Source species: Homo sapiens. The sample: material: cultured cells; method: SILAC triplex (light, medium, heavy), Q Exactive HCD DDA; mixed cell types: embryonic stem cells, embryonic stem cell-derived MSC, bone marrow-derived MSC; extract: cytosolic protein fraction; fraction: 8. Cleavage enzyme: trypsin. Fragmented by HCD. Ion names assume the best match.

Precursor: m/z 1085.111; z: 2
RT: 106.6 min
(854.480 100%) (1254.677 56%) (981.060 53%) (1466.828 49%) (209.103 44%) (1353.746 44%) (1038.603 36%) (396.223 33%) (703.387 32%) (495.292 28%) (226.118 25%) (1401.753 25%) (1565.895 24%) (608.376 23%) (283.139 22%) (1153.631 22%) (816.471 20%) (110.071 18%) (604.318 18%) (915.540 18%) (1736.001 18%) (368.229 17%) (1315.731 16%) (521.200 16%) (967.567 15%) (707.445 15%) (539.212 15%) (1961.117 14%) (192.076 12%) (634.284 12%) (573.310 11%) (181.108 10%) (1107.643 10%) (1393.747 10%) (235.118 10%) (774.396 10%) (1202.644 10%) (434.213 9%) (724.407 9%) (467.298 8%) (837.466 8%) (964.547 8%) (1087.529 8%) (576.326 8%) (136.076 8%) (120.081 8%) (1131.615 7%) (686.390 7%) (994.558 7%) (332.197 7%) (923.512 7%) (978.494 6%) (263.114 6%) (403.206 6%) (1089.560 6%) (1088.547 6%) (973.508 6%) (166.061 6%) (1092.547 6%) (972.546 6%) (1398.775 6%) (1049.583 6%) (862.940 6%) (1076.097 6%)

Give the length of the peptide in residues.
Residue count: 22.

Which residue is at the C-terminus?
R = arginine.

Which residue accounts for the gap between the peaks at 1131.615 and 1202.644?
Taking the difference yields 71.029, in agreement with alanine (A), residue mass 71.037.

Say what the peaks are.
- 403.206: y(4)+
- 573.310: y(6)+
- 686.390: y(7)+
- 854.480: y(9)+
- 967.567: y(10)+
- 1038.603: y(11)+
- 1153.631: y(12)+
- 1254.677: y(13)+
- 1353.746: y(14)+
- 1466.828: y(15)+
- 1565.895: y(16)+
- 1736.001: y(18)+
- 1961.117: y(20)+
- 981.060: y(20)++
- 1049.583: y(21)++
- 209.103: b(2)+
- 434.213: b(4)+
- 604.318: b(6)+
- 703.387: b(7)+
- 816.471: b(8)+
- 915.540: b(9)+
- 1131.615: b(11)+
- 1202.644: b(12)+
- 1315.731: b(13)+
- 972.546: y(20)-NH3++
- 181.108: a(2)+
- 576.326: a(6)+
- 1076.097: p-H2O++
- 226.118: internal PQ
- 235.118: internal HP
- 283.139: internal PQG
- 396.223: internal PQGL
- 495.292: internal PQGLV
- 608.376: internal PQGLVL
- 110.071: immonium H

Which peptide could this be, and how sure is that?
AHPQGLVLVTDAIPALGLGNGR, firm

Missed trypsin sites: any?
Count: 0.